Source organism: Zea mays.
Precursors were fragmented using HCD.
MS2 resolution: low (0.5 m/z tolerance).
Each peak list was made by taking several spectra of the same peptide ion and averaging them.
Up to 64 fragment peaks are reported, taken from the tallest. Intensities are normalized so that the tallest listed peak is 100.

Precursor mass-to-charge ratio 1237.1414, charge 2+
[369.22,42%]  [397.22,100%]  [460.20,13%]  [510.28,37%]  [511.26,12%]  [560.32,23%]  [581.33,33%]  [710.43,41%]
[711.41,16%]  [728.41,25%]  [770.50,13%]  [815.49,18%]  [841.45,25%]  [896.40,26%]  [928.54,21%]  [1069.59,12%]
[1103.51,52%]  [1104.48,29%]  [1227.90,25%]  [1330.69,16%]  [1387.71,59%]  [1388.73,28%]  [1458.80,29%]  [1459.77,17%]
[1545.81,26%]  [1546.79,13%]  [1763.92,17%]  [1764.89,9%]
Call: GLLLLAEMSSAGNLAHGDYTAAAVK, 90%
Theoretical neutral mass: 2472.2683 Da
Matched intensity: 88%
Cleavages seen: 11 of 24
Fragment matches:
- 397.22: b4
- 1387.71: y14
- 1103.51: y11
- 369.22: a4
- 710.43: b7
- 510.28: b5
- 581.33: b6
- 1458.80: y15
- 1104.48: y11 M+1
- 1388.73: y14 M+1
- 1545.81: y16
- 1227.90: p-H2O²⁺
- 841.45: b8
- 560.32: y6
- 928.54: b9
- 1763.92: y18
- 1459.77: y15 M+1
- 711.41: b7 M+1
- 1330.69: y13
- 1546.79: y16 M+1
- 511.26: b5 M+1
- 1069.59: b11-NH3
- 1764.89: y18 M+1